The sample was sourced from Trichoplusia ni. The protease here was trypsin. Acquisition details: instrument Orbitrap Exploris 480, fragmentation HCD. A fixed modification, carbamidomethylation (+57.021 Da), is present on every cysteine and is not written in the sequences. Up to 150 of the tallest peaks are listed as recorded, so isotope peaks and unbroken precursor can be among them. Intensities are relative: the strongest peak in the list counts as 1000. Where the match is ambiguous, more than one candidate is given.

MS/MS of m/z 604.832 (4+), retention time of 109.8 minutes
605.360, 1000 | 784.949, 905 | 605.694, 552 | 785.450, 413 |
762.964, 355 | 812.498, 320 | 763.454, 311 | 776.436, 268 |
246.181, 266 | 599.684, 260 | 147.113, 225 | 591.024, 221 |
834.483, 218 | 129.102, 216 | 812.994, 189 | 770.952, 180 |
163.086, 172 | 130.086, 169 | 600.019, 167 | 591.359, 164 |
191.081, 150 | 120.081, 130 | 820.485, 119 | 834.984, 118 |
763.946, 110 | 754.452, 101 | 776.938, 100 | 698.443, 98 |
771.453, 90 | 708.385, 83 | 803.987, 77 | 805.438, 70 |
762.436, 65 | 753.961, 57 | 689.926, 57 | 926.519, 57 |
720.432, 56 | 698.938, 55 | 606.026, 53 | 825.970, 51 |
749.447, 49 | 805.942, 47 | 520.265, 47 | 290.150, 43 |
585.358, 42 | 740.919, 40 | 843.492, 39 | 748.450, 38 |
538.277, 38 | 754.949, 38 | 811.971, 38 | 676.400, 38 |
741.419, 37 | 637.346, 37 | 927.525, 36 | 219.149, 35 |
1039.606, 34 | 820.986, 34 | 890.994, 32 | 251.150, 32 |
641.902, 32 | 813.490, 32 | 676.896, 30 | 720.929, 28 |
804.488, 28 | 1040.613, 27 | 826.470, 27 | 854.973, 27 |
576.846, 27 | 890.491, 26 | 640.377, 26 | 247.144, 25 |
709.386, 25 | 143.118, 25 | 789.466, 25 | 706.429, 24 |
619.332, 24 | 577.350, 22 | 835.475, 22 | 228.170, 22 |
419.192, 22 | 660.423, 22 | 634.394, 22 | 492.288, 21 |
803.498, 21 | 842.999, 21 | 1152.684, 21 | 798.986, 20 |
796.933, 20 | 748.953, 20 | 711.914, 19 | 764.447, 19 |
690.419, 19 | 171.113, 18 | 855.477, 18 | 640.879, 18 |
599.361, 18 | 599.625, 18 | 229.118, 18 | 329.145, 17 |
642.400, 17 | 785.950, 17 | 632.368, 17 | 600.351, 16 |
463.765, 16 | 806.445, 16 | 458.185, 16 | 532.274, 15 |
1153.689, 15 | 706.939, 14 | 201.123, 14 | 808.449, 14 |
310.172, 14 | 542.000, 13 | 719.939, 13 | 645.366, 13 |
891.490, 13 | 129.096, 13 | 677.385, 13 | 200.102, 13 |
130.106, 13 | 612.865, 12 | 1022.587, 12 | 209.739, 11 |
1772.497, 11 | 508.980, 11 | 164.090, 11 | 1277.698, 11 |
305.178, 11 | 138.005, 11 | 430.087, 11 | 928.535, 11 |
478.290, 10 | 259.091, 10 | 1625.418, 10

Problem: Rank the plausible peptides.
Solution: HLWTVAVEEAQLIHELRLMK, probability 0.99

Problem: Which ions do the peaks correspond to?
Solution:
- 147.11: y1
- 660.42: y5
- 789.47: y6
- 926.52: y7
- 463.77: y7++
- 1039.61: y8
- 1152.68: y9
- 576.85: y9++
- 676.40: y11++
- 740.92: y12++
- 805.44: y13++
- 854.97: y14++
- 890.49: y15++
- 251.15: b2
- 538.28: b4
- 637.35: b5
- 708.39: b6
- 129.10: y1-H2O
- 130.09: y1-NH3
- 1022.59: y8-NH3
- 632.37: y10-NH3++
- 796.93: y13-NH3++
- 520.27: b4-H2O
- 619.33: b5-H2O
- 310.17: b5-H2O++
- 130.11: y1-H2O M+1
- 577.35: y9++ M+1
- 676.90: y11++ M+1
- 709.39: b6 M+1
- 741.42: y12++ M+1
- 805.94: y13++ M+1
- 806.45: y13++ M+2
- 855.48: y14++ M+1
- 890.99: y15++ M+1
- 891.49: y15++ M+2
- 927.53: y7 M+1
- 928.54: y7 M+2
- 1040.61: y8 M+1
- 1153.69: y9 M+1

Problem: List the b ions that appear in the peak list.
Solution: b2, b4, b5 and b6.

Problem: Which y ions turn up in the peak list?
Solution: y1, y5, y6, y7, y8, y9, y11, y12, y13, y14 and y15.

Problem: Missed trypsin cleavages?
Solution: 1, C-terminal to R17.